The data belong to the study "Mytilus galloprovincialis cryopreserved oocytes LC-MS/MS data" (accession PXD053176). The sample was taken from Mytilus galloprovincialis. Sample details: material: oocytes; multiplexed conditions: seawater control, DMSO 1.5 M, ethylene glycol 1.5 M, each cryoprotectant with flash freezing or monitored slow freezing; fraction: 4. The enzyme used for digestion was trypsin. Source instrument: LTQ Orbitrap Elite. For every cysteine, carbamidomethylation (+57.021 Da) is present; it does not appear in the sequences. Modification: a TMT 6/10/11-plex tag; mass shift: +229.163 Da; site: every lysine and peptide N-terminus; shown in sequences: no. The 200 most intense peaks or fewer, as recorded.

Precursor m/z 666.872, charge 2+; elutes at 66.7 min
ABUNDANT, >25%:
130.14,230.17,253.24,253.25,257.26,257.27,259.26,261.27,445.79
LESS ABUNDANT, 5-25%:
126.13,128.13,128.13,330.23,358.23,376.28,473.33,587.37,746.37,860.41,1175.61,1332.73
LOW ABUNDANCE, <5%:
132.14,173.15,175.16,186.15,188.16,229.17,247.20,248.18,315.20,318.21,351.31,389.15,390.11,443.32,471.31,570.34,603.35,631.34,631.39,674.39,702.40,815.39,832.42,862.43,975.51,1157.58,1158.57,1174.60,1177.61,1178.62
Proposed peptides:
* QICDNPK	0.99
PTMs: only the fixed ones
Formula: C51[13C]8H99N13[15N]2O17S
Explained intensity: 43%
Bonds covered: 6 of 6
Taxon: Mytilus galloprovincialis
Measured neutral mass: 1331.729 Da
Residues the ladder does not order: none
Fragment matches: tag reporter at 126.13; tag reporter at 128.13; tag reporter at 128.13; tag reporter at 130.14; cleaved tag at 230.17; a1 at 330.23; b1 at 358.23; y1 at 376.28; int. ICD at 389.15; int. CDN at 390.11; a2 at 443.32; b2 at 471.31; y2 at 473.33; y3-NH3 at 570.34; y3 at 587.37; a3 at 603.35; b3 at 631.34; y4 at 702.40; b4 at 746.37; a5 at 832.42; b5 at 860.41; y5 at 862.43; y6 at 975.51; precursor at 1332.73